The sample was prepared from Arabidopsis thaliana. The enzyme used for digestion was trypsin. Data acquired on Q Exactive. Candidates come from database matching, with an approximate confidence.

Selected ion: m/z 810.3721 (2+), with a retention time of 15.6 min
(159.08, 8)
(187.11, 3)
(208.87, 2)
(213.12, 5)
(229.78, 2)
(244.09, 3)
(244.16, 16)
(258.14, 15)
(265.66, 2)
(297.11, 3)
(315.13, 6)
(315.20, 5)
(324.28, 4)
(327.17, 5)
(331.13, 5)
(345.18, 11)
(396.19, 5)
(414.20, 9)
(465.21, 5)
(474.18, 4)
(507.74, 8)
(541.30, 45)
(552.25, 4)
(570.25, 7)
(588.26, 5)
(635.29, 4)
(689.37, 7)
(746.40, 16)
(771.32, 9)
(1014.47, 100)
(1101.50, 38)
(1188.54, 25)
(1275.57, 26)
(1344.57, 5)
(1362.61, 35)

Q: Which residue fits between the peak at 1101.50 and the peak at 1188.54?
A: A difference of 87.04 is observed; it matches serine (S), residue mass 87.03.

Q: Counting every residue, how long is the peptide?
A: Length: 17 residues.

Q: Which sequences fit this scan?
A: {"SAVSSSSPSSSDPEAPK": 0.99}

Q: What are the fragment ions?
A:
* 1014.47 = y(10)
* 541.30 = y(5)
* 1101.50 = y(11)
* 1362.61 = y(14)
* 1275.57 = y(13)
* 1188.54 = y(12)
* 244.16 = y(2)
* 258.14 = b(3)
* 345.18 = b(4)
* 414.20 = b(5)-H2O
* 507.74 = y(10) 2+
* 159.08 = b(2)
* 588.26 = b(7)-H2O
* 327.17 = b(4)-H2O
* 315.20 = y(3)
* 1344.57 = y(14)-H2O
* 474.18 = int(PSSSD)
* 187.11 = int(VS)

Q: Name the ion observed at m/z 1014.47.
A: The m/z 1014.47 peak is y(10), meaning the last 10 residues (PSSSDPEAPK), charge 1+.

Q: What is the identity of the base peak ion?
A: m/z 1014.47 is assigned as y(10), that is, the last 10 residues (PSSSDPEAPK), charge 1+.